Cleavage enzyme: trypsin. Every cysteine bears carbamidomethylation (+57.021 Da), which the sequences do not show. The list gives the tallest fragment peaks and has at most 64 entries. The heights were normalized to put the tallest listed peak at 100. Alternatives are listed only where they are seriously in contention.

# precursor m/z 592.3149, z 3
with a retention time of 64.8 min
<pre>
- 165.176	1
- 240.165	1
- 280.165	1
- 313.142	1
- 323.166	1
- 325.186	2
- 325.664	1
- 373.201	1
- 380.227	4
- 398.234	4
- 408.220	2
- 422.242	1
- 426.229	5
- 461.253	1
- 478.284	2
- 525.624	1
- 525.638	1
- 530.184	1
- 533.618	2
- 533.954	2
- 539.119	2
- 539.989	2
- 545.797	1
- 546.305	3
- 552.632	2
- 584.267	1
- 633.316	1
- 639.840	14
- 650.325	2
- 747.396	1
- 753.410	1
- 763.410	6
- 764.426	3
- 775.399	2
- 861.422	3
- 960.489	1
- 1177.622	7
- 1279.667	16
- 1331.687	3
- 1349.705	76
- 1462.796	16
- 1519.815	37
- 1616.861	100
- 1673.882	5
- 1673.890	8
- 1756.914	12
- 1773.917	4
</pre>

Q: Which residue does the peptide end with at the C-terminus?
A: Arginine, i.e. R.

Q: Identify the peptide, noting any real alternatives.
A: TGPAVATSLVDLGDRFR
P(correct): 99%
Alternative assignments: none in contention

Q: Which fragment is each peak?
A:
ion	m/z
int GPAV	325.186
y5^2	325.664
y6-18^2	373.201
a5	398.234
b5-18	408.220
b5	426.229
y3-17	461.253
y3	478.284
y9^2	545.797
y5-17	633.316
y11^2	639.840
y5	650.325
y6	763.410
y7-17	861.422
y8-17	960.489
y10	1177.622
b14-18	1279.667
y12-18	1331.687
y12	1349.705
y14	1519.815
y15	1616.861
y16	1673.890

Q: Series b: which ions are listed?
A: b5.

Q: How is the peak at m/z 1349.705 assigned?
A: m/z 1349.705, ion y12, the last 12 residues (ATSLVDLGDRFR), charge 1+.

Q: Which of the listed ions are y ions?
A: y3, y5, y6, y9, y10, y11, y12, y14, y15 and y16.